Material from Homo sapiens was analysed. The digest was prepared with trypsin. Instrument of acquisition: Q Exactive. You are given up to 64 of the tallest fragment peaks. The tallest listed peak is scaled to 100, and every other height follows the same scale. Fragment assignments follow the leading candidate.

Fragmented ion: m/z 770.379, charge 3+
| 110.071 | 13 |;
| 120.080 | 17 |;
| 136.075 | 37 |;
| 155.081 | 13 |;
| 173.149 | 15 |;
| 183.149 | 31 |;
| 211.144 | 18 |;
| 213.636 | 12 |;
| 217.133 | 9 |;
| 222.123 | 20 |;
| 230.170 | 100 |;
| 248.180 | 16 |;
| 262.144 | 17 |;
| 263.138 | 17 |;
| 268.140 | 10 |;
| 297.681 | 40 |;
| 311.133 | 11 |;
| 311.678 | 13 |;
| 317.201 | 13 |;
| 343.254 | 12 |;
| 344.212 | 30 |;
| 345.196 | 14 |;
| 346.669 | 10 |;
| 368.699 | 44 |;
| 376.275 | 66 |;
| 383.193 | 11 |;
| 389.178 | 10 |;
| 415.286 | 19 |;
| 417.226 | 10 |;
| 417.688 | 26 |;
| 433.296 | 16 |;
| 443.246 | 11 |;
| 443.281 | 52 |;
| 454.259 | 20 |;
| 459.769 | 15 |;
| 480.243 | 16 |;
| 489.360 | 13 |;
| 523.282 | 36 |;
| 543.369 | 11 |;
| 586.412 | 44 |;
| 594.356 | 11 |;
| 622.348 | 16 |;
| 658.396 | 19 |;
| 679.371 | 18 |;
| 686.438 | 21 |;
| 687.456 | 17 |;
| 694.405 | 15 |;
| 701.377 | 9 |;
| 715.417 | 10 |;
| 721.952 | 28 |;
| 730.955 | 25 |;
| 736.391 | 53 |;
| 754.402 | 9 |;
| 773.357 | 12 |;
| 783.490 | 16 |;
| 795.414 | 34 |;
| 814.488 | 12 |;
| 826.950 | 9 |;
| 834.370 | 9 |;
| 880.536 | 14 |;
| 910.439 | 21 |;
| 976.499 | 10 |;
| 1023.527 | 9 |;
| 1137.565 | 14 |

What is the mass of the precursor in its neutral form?
The value is 2308.115 Da, the product of (m/z − 1.00728) and 3.

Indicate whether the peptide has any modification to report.
Reportable modification: yes; a TMT 6/10/11-plex tag on the N-terminus and phosphorylation on S3.

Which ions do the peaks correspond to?
263.138 y2
795.414 y6
910.439 y7
1023.527 y8
1137.565 y9
317.201 b1
454.259 b2
311.133 b3++
389.178 b5++
834.370 b6
417.688 b6++
523.282 b3-H3PO4
262.144 b3-H3PO4++
622.348 b4-H3PO4
311.678 b4-H3PO4++
679.371 b5-H3PO4
736.391 b6-H3PO4
368.699 b6-H3PO4++
417.226 b7-H3PO4++
110.071 imm(H)
120.080 imm(F)
230.170 cleaved tag

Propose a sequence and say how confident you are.
1. (tmt)-SHS(ph)VGGPLQNIDFTQRPF - 98%

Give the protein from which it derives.
DENN domain-containing protein 4C (DENND4C, Q5VZ89), residues 1638 to 1655.

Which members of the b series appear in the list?
b1, b2, b3, b5 and b6.

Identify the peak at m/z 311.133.
Ion b3++ is the peak at m/z 311.133: the first 3 residues (SHS), charge 2+.